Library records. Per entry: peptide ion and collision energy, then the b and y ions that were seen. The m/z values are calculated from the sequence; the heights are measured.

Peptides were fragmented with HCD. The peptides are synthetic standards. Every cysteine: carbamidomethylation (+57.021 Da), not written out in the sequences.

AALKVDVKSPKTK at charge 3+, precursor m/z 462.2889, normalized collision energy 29
143.081, 11 <b2>
147.113, 6 <y1>
237.158, 2 <y4(2+)>
248.160, 6 <y2>
256.166, 3 <b3>
280.674, 8 <y5(2+)>
344.721, 13 <y6(2+)>
376.255, 5 <y3>
384.261, 3 <b4>
394.255, 100 <y7(2+)>
451.769, 2 <y8(2+)>
456.779, 8 <b9(2+)>
473.308, 23 <y4>
483.329, 6 <b5>
501.303, 11 <y9(2+)>
560.340, 50 <y5>
565.351, 23 <y10(2+)>
569.353, 5 <b11(2+)>
598.356, 73 <b6>
619.877, 5 <b12(2+)>
621.893, 31 <y11(2+)>
657.411, 8 <y12(2+)>
688.435, 6 <y6>
697.424, 11 <b7>
825.519, 2 <b8>
902.531, 2 <y8>
1001.599, 3 <y9>

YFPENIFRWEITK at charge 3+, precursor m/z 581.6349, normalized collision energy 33
147.113, 11 <y1>
248.160, 17 <y2>
311.139, 8 <b2>
361.245, 5 <y3>
490.287, 2 <y4>
603.835, 12 <y9(2+)>
668.356, 13 <y10(2+)>
676.366, 2 <y5>
716.883, 100 <y11(2+)>
790.417, 5 <y12(2+)>
832.468, 2 <y6>
979.536, 5 <y7>
1092.620, 2 <y8>
1206.663, 5 <y9>
1335.706, 2 <y10>

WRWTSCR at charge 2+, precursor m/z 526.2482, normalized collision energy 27
175.119, 42 <y1>
343.188, 37 <b2>
422.182, 9 <y3>
433.208, 15 <y6(2+)>
523.229, 25 <y4>
529.267, 6 <b3>
630.315, 10 <b4>
709.309, 100 <y5>
717.347, 12 <b5>
877.377, 28 <b6>

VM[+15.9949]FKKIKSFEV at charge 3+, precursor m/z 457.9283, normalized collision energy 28
118.086, 50 <y1>
247.111, 16 <b2>
325.688, 2 <b5(2+)>
382.230, 5 <b6(2+)>
394.180, 4 <b3>
425.755, 2 <y7(2+)>
446.278, 4 <b7(2+)>
489.803, 4 <y8(2+)>
563.337, 29 <y9(2+)>
609.324, 6 <y5>
627.849, 100 <b10(2+)>
636.855, 36 <y10(2+)>
650.369, 4 <b5>
722.408, 5 <y6>
763.453, 4 <b6>
850.503, 4 <y7>
891.548, 3 <b7>
978.598, 2 <y8>

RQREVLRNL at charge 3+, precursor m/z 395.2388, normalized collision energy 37
132.102, 20 <y1>
221.138, 56 <b3(2+)>
246.145, 8 <y2>
285.167, 56 <b2>
285.659, 72 <b4(2+)>
335.193, 76 <b5(2+)>
391.735, 72 <b6(2+)>
402.246, 100 <y3>
441.268, 12 <b3>
450.275, 12 <y7(2+)>
469.786, 12 <b7(2+)>
514.304, 20 <y8(2+)>
515.330, 84 <y4>
614.398, 36 <y5>
743.441, 24 <y6>
782.463, 16 <b6>

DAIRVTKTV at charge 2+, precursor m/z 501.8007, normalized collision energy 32
118.086, 11 <y1>
187.071, 9 <b2>
219.134, 54 <y2>
300.155, 3 <b3>
347.229, 5 <y3>
392.737, 4 <b7(2+)>
408.769, 2 <y7(2+)>
443.261, 83 <b8(2+)>
444.287, 10 <y8(2+)>
448.277, 2 <y4>
456.257, 13 <b4>
547.345, 1 <y5>
555.325, 10 <b5>
656.373, 30 <b6>
703.446, 5 <y6>
784.468, 100 <b7>
816.530, 5 <y7>
885.515, 4 <b8>

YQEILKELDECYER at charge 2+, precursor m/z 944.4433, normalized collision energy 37
175.119, 22 <y1>
292.129, 95 <b2>
304.162, 2 <y2>
421.172, 100 <b3>
467.225, 7 <y3>
534.256, 16 <b4>
621.277, 5 <y9(2+)>
627.255, 23 <y4>
647.340, 2 <b5>
677.819, 4 <y10(2+)>
756.298, 64 <y5>
798.882, 1 <y12(2+)>
871.325, 22 <y6>
904.477, 4 <b7>
984.409, 42 <y7>
1113.452, 71 <y8>
1241.547, 68 <y9>
1354.631, 48 <y10>
1467.715, 9 <y11>
1596.757, 11 <y12>

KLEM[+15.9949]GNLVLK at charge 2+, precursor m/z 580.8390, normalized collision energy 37
147.113, 100 <y1>
242.186, 31 <b2>
260.197, 94 <y2>
345.168, 12 <b6(2+)>
359.265, 18 <y3>
371.229, 12 <b3>
401.710, 12 <b7(2+)>
472.349, 6 <y4>
518.264, 4 <b4>
575.286, 4 <b5>
586.392, 2 <y5>
643.414, 20 <y6>
689.329, 45 <b6>
790.449, 12 <y7>
802.413, 71 <b7>
901.481, 45 <b8>
919.492, 29 <y8>
1014.565, 6 <b9>
1032.576, 16 <y9>

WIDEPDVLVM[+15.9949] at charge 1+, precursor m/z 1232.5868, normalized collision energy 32
166.053, 100 <y1>
265.122, 99 <y2>
300.171, 100 <b2>
378.206, 37 <y3>
415.198, 67 <b3>
544.240, 76 <b4>
689.354, 89 <y6>
855.388, 66 <b7>
968.472, 42 <b8>

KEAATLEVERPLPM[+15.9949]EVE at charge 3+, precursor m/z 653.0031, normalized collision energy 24
148.060, 30 <y1>
247.129, 18 <y2>
372.200, 1 <b7(2+)>
376.171, 1 <y3>
421.735, 2 <b8(2+)>
501.267, 2 <b5>
564.306, 16 <b10(2+)>
612.833, 1 <b11(2+)>
614.351, 3 <b6>
620.260, 14 <y5>
669.375, 97 <b12(2+)>
717.901, 4 <b13(2+)>
743.393, 5 <b7>
791.419, 33 <b14(2+)>
830.396, 3 <y7>
842.462, 4 <b8>
855.940, 100 <b15(2+)>
905.474, 30 <b16(2+)>

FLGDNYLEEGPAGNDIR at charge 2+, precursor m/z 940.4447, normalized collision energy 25
175.119, 14 <y1>
261.160, 16 <b2>
288.203, 28 <y2>
433.208, 12 <b4>
517.273, 10 <y4>
547.251, 10 <b5>
574.294, 29 <y5>
645.331, 8 <y6>
667.323, 11 <y12(2+)>
710.314, 24 <b6>
742.384, 49 <y7>
799.406, 100 <y8>
810.368, 19 <y15(2+)>
823.398, 14 <b7>
866.910, 8 <y16(2+)>
928.448, 76 <y9>
952.441, 13 <b8>
1057.491, 96 <y10>
1081.484, 16 <b9>
1138.505, 10 <b10>
1170.575, 80 <y11>
1306.595, 8 <b12>
1333.638, 26 <y12>
1447.681, 12 <y13>
1562.708, 5 <y14>
1619.730, 29 <y15>

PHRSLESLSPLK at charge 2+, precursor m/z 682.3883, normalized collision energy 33
147.113, 48 <y1>
235.119, 8 <b2>
260.197, 22 <y2>
357.250, 100 <y3>
360.693, 3 <b6(2+)>
391.220, 8 <b3>
404.209, 10 <b7(2+)>
444.282, 33 <y4>
460.751, 12 <b8(2+)>
478.252, 3 <b4>
504.267, 36 <b9(2+)>
552.793, 36 <b10(2+)>
565.332, 3 <y10(2+)>
591.336, 7 <b5>
609.336, 17 <b11(2+)>
633.862, 8 <y11(2+)>
644.398, 10 <y6>
720.379, 20 <b6>
807.411, 10 <b7>
920.495, 31 <b8>
973.556, 10 <y9>
1007.527, 74 <b9>
1129.658, 6 <y10>
1217.664, 24 <b11>